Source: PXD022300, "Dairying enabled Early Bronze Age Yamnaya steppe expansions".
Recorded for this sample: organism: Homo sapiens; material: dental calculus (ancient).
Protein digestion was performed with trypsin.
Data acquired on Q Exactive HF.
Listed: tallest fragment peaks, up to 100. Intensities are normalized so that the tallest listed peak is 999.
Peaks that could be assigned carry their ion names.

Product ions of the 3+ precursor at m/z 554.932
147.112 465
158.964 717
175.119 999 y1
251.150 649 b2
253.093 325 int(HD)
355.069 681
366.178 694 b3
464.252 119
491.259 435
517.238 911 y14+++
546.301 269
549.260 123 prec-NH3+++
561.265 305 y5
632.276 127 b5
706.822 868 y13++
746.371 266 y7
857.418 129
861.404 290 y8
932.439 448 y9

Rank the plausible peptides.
{"LHDEHVAN[Deamidated]GKAEGER": "99%"}